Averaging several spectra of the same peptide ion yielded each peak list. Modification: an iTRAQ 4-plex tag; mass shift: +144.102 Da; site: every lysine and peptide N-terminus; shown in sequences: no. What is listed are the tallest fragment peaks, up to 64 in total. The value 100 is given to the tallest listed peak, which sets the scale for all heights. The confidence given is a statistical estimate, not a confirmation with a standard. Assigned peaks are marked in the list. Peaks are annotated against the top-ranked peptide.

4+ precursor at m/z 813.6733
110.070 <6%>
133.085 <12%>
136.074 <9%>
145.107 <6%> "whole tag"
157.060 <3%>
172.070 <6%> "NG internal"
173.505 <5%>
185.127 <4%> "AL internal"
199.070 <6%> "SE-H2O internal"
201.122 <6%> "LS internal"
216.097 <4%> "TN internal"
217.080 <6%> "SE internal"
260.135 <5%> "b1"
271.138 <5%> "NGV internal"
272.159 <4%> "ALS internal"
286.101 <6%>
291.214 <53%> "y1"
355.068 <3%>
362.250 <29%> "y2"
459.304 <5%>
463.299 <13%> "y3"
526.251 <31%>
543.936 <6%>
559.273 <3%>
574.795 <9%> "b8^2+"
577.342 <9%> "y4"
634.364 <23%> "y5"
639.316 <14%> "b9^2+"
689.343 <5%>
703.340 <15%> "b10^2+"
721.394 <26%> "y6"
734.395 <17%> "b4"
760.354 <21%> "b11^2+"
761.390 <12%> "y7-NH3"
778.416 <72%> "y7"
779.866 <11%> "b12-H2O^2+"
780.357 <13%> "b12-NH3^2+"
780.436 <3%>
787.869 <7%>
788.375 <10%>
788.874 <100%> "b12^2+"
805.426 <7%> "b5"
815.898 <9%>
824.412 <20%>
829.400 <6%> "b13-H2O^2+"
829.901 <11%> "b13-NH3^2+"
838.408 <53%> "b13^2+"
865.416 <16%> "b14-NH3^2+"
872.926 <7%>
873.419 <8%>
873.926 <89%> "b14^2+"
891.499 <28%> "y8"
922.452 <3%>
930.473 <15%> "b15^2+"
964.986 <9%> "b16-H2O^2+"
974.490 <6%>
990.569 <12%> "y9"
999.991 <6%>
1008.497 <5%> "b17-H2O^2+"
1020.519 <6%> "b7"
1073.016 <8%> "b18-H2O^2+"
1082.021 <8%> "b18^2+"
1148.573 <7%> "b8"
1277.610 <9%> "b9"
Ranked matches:
1) DSKDATNQEQNGVALSSEVVIGSGNTAK | high
Share of listed intensity explained: 82%
Backbone bonds with an ion: 22 of 27

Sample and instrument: Sample organism: Plasmodium falciparum. The method of fragmentation was HCD.